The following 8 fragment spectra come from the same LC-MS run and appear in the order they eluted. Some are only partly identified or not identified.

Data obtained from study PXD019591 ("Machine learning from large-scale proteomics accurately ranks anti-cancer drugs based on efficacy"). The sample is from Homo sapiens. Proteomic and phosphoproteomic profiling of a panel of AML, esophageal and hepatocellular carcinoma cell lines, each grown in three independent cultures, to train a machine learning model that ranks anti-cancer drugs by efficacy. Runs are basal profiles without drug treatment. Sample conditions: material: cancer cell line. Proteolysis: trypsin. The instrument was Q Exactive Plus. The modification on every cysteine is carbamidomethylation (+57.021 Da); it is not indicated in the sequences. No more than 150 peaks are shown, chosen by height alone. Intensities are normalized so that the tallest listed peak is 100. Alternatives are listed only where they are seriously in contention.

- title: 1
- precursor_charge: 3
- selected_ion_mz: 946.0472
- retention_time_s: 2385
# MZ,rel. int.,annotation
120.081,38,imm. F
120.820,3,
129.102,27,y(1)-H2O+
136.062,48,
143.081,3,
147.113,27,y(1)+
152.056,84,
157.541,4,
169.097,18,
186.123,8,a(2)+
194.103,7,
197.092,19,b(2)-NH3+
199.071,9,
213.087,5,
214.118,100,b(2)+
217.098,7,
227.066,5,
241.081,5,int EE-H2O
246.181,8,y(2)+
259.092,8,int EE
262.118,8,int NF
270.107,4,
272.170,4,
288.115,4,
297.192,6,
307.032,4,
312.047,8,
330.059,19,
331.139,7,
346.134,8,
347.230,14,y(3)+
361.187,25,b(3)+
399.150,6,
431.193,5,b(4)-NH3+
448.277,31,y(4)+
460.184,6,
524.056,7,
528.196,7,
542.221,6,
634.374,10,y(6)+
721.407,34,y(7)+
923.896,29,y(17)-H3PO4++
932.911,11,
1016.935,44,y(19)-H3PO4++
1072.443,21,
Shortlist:
1) VNFSEEGETEEDDQDS(+79.97)SHSSVTTVK (about even, 50%)
2) VNFSEEGETEEDDQDSS(+79.97)HSSVTTVK (less likely, 30%)
3) VNFSEEGET(+79.97)EEDDQDSSHSSVTTVK (less likely, 10%)
These differ only in where the modification sits.
Measured neutral mass: 2835.120 Da

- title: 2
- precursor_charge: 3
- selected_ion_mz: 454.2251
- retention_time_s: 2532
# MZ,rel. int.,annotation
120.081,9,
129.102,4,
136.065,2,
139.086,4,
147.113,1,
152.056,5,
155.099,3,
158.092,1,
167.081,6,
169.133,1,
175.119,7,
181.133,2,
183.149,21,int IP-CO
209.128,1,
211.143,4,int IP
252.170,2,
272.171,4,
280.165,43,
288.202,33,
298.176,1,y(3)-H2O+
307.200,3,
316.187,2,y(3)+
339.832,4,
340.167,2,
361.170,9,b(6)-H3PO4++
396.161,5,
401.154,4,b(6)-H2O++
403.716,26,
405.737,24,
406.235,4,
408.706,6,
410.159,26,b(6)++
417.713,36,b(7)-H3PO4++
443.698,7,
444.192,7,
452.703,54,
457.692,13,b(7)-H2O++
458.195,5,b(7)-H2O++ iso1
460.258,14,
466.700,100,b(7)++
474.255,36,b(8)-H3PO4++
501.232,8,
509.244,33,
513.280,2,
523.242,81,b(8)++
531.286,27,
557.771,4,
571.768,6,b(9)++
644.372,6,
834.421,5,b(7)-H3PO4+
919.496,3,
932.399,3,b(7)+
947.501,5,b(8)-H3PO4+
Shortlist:
1) KRS(+79.97)DDHLIPIS (highly likely, 90%)
Elemental formula: C55H94N17O21P | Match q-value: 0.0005 | Measured neutral mass: 1359.653 Da

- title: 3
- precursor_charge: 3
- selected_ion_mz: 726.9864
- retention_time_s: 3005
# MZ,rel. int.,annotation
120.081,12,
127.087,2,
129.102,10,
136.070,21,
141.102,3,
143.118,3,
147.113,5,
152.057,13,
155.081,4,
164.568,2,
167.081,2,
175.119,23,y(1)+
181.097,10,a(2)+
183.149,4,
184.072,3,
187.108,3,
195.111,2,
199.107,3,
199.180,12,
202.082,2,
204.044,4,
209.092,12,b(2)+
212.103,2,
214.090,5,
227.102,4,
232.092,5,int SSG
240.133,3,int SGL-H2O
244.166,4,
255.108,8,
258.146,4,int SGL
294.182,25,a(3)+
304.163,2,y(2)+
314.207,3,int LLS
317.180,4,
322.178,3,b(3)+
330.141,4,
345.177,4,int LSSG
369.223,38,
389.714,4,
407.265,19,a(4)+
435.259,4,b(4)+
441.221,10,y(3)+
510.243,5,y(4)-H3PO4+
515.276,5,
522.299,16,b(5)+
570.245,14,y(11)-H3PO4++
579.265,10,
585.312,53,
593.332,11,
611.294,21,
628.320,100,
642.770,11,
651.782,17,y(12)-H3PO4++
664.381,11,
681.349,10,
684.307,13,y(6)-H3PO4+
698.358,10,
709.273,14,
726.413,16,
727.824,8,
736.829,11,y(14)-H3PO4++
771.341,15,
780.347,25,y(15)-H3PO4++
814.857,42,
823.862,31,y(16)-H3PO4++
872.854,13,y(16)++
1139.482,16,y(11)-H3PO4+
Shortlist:
1) (-17.03)-QPLLSSGLYSSGSHSSS(+79.97)HER (more likely than not, 75%)
2) (-17.03)-QPLLSSGLYSSGSHSS(+79.97)SHER (less likely, 10%)
3) (-17.03)-QPLLSSGLYSSGSHS(+79.97)SSHER (less likely, 10%)
These differ only in where the modification sits.
Measured neutral mass: 2177.937 Da

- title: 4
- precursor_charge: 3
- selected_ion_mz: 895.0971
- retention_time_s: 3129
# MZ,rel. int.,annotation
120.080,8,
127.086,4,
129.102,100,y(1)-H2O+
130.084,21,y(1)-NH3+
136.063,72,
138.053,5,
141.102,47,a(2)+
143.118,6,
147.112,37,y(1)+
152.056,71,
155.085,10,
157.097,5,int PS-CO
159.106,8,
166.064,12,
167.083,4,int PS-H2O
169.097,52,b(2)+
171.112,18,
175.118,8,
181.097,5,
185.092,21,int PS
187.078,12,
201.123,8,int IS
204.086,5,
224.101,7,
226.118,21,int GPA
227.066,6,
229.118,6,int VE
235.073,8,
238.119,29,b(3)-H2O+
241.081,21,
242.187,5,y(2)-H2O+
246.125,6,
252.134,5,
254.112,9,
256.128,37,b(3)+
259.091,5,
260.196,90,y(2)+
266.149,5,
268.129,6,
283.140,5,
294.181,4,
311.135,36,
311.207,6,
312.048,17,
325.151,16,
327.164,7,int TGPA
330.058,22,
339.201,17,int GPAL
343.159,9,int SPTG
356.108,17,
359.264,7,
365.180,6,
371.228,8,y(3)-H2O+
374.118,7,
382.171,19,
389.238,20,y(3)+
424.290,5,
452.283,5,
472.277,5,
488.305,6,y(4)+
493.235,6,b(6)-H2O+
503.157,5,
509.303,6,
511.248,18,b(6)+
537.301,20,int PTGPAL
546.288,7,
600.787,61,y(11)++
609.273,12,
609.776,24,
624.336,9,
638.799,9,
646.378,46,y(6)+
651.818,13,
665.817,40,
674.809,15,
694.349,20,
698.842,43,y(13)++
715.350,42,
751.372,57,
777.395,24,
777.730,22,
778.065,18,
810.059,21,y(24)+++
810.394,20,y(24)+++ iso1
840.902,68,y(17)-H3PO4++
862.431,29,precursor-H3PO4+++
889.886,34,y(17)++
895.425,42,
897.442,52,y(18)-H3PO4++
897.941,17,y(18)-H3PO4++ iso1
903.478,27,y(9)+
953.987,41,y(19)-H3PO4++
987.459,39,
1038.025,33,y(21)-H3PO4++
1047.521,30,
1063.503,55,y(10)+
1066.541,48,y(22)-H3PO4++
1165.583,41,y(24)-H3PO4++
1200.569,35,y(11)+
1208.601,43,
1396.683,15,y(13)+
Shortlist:
1) APSPTGPALISGAS(+79.97)PVHCAADGTVELK (more likely than not, 65%)
2) APSPTGPALIS(+79.97)GASPVHCAADGTVELK (less likely, 30%)
These differ only in where the modification sits.
Measured neutral mass: 2682.269 Da

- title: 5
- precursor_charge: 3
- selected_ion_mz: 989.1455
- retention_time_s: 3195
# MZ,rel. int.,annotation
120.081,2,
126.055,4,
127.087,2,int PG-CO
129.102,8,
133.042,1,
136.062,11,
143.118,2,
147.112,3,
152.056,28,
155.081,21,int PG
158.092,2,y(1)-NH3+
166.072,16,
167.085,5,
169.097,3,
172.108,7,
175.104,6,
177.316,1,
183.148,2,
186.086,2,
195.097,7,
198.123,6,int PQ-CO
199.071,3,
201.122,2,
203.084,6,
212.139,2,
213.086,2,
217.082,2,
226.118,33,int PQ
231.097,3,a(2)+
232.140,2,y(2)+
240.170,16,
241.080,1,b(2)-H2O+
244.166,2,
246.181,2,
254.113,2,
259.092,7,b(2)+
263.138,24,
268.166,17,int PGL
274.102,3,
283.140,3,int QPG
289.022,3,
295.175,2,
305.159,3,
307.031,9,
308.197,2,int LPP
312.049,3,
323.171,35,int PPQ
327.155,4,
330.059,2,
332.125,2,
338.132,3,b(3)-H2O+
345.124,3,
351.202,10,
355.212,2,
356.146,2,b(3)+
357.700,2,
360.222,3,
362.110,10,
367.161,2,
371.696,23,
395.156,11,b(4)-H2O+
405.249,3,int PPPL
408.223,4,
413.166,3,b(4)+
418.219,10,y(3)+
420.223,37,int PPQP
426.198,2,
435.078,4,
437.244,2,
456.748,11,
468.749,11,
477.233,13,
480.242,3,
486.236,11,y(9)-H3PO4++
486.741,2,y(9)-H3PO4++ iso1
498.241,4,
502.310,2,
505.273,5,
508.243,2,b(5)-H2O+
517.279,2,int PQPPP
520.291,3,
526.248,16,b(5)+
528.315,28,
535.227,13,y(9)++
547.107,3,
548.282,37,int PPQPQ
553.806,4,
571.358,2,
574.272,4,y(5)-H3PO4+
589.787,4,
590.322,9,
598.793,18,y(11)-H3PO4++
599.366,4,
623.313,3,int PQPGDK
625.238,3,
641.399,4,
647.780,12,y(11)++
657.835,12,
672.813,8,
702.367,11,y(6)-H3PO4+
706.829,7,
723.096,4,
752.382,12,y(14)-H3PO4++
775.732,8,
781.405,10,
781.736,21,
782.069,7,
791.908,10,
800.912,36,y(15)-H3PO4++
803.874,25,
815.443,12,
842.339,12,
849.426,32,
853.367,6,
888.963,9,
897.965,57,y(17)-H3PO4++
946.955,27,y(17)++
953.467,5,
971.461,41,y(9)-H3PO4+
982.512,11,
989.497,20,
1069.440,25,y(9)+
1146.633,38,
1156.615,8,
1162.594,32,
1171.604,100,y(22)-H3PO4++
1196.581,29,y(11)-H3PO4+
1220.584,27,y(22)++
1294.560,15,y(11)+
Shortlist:
1) EEPGLPPQPQPPPPPLPQPGDKS(+79.97)SWGR (about even, 55%)
2) EEPGLPPQPQPPPPPLPQPGDKSS(+79.97)WGR (about even, 45%)
These differ only in where the modification sits.
Measured neutral mass: 2964.415 Da

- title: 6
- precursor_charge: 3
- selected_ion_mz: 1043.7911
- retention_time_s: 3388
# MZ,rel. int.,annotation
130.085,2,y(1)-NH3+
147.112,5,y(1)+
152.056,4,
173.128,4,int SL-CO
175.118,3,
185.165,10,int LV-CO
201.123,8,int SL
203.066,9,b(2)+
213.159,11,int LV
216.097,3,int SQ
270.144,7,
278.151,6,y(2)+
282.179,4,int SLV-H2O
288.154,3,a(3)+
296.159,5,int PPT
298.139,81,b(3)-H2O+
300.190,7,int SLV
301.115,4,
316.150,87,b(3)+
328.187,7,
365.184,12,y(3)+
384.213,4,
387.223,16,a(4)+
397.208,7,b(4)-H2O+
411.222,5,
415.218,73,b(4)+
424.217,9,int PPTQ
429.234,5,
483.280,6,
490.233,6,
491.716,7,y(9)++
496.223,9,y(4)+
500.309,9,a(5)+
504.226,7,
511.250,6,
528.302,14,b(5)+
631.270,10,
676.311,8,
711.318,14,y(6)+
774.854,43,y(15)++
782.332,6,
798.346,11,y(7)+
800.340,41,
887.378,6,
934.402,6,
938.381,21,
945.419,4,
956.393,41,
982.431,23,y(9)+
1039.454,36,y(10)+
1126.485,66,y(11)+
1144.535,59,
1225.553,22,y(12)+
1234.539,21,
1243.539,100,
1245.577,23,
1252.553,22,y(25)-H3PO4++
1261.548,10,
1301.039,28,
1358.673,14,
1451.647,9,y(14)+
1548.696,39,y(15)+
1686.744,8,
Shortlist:
1) DSLVLPPTQS(+79.97)SSDSSPPEVSGPSSSQMSMK (less likely, 25%)
2) DSLVLPPTQSS(+79.97)SDSSPPEVSGPSSSQMSMK (less likely, 20%)
3) DSLVLPPTQSSSDSS(+79.97)PPEVSGPSSSQMSMK (less likely, 20%)
4) DSLVLPPTQSSS(+79.97)DSSPPEVSGPSSSQMSMK (less likely, 15%)
These differ only in where the modification sits.
Measured neutral mass: 3128.351 Da

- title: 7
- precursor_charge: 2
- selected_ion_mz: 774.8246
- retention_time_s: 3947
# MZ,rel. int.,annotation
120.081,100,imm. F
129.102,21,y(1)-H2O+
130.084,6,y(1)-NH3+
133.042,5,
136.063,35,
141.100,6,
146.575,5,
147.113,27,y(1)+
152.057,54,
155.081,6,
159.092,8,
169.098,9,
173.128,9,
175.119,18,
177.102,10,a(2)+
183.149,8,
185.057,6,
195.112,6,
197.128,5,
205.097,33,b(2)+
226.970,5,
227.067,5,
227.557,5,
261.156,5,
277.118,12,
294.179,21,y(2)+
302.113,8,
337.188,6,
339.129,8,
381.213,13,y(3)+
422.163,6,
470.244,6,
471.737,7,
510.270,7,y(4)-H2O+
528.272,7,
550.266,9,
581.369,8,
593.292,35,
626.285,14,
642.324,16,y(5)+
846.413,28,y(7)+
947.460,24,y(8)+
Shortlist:
1) FGES(+79.97)TTGFNFSFK (more likely than not, 80%)
2) FGEST(+79.97)TGFNFSFK (less likely, 20%)
These differ only in where the modification sits.
Measured neutral mass: 1547.635 Da

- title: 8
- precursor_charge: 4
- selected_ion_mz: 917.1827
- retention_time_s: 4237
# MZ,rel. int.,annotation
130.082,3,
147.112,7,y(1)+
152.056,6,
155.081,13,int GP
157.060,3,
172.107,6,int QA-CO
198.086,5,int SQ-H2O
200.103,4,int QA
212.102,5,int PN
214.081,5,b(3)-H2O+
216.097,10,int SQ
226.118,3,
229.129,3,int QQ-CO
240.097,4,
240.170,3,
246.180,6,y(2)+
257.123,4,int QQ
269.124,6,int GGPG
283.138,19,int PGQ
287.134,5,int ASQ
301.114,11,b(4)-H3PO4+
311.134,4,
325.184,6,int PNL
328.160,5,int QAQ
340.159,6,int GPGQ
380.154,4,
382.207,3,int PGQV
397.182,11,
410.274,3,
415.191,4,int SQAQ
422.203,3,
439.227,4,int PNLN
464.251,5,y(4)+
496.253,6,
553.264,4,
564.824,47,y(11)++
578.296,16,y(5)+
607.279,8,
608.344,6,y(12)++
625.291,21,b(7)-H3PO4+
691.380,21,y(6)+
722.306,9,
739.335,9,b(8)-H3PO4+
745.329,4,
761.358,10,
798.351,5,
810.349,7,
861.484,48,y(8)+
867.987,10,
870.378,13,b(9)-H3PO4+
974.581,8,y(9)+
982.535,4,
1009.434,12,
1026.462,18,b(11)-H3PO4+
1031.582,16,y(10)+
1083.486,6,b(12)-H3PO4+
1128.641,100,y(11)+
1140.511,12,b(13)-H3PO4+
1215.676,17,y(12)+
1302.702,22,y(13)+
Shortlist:
1) SGSS(+79.97)PNLNMGVGGPGQVMASQAQQSSPGLGLINSMVK (about even, 50%)
2) S(+79.97)GSSPNLNMGVGGPGQVMASQAQQSSPGLGLINSMVK (less likely, 25%)
3) SGS(+79.97)SPNLNMGVGGPGQVMASQAQQSSPGLGLINSMVK (less likely, 25%)
These differ only in where the modification sits.
Measured neutral mass: 3664.702 Da